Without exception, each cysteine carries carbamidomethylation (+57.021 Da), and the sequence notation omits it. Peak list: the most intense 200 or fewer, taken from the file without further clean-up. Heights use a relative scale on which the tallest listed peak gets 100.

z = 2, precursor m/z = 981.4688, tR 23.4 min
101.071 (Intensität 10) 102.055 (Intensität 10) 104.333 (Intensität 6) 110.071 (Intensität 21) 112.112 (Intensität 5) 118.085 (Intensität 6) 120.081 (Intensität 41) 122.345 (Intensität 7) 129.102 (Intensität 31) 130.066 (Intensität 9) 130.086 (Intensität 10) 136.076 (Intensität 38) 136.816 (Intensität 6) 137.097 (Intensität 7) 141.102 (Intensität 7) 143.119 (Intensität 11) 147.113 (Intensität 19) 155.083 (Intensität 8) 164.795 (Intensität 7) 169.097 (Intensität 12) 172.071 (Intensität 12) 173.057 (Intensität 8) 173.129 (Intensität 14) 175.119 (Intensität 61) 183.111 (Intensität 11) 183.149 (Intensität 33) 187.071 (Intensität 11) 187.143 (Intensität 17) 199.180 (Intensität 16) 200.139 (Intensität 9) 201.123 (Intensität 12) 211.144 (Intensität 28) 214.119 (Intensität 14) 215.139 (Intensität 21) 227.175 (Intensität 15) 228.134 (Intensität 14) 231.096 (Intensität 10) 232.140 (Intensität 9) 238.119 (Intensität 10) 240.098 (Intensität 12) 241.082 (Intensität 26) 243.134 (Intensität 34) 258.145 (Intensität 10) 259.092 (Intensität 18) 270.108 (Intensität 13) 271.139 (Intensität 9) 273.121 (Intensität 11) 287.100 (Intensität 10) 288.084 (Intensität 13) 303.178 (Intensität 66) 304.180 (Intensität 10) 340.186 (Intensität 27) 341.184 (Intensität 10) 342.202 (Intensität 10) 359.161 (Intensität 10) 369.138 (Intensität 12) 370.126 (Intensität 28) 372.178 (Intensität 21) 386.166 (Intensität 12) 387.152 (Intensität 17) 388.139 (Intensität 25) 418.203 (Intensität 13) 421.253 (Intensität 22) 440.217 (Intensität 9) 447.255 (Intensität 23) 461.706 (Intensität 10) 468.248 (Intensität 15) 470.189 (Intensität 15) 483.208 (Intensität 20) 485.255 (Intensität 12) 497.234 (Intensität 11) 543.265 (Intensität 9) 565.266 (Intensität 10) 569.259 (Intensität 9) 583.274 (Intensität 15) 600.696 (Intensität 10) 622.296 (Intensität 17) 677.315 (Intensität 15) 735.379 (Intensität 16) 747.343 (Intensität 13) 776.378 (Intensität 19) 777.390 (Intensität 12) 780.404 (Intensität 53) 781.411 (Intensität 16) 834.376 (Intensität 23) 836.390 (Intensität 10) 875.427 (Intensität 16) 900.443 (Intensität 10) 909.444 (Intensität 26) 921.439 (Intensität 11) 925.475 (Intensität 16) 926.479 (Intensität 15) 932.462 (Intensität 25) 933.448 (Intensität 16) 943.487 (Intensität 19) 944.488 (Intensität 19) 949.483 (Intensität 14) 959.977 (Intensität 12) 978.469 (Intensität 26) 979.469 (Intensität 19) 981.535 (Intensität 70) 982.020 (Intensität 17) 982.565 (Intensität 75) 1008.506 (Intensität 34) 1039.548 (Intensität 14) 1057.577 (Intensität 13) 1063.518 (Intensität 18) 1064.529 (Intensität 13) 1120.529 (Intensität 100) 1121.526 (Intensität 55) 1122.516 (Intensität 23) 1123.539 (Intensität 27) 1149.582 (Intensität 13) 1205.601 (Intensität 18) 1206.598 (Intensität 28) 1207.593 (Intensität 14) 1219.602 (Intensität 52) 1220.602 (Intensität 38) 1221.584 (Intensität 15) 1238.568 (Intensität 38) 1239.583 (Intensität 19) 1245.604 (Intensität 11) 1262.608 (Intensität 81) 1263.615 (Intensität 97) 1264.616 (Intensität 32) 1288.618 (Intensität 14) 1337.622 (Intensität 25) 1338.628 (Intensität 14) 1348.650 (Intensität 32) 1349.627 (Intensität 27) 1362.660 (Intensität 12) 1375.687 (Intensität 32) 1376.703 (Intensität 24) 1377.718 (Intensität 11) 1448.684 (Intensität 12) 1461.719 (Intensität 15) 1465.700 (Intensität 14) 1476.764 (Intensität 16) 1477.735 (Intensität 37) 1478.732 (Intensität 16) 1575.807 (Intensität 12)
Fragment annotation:
* 101.071 = Imm-Q
* 102.055 = a1
* 175.119 = y1
* 231.096 = a2
* 241.082 = b2-H2O
* 259.092 = b2
* 273.121 = y2-NH3
* 342.202 = internal LEV
* 370.126 = b3-H2O
* 372.178 = internal EEL
* 388.139 = b3
* 418.203 = y3
* 483.208 = b4-H2O
* 677.315 = y5
* 776.378 = y6
* 875.427 = y7
* 932.462 = y8
* 1063.518 = y9
* 1064.529 = y9 isotope
* 1120.529 = y10
* 1121.526 = y10 isotope
* 1219.602 = y11
* 1220.602 = y11 isotope
* 1348.650 = y12
* 1461.719 = y13
Peptide candidates:
* EEELLEVGMGVVQMQDR, probability 99%
PTMs: none
Monoisotopic mass: 1960.9234 Da
Intensity explained: 23%
Taxon: Vibrio cholerae
Precursor neutral mass: 1960.923 Da
Residues the ladder does not order: Q13-M14, Q15-D16

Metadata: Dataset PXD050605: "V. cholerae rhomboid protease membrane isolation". The sample material stems from Vibrio cholerae O1 biovar El Tor str. N16961. Experimental condition: strain: N16961; material: membrane fraction; fraction: gel band 10. The protease used was trypsin. Which instrument? Orbitrap Fusion Lumos.